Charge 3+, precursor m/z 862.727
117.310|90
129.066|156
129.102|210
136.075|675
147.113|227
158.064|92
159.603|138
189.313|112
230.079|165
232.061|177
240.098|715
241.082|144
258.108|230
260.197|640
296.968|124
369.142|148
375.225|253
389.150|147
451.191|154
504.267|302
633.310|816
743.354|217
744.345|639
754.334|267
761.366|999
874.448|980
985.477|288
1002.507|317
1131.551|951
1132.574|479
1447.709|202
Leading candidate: EQEKEQM(ox)LEYMEQLQEEDLK
Probability: 75%
Other contenders: EQEKEQMLEYM(ox)EQLQEEDLK (prob. 20%)
The peaks do not settle the modification site.
From protein: Cilia- and flagella-associated protein 45 (CFAP45, Q9UL16) | Species: Homo sapiens | Precursor neutral mass: 2585.159 Da
Fragment matches (best match): 129.102 is y1-H2O | 136.075 is imm(Y) | 147.113 is y1 | 240.098 is b2-H2O | 241.082 is b2-NH3 | 258.108 is b2 | 260.197 is y2 | 369.142 is b3-H2O | 375.225 is y3 | 389.150 is internal-MEQ | 451.191 is b7-H2O++ | 504.267 is y4 | 633.310 is y5 | 743.354 is y6-H2O | 744.345 is y6-NH3 | 754.334 is b6-H2O | 761.366 is y6 | 874.448 is y7 | 985.477 is y8-NH3 | 1002.507 is y8 | 1131.551 is y9

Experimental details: The biological source of the sample is Homo sapiens. enzyme=trypsin. Precursors were fragmented using HCD.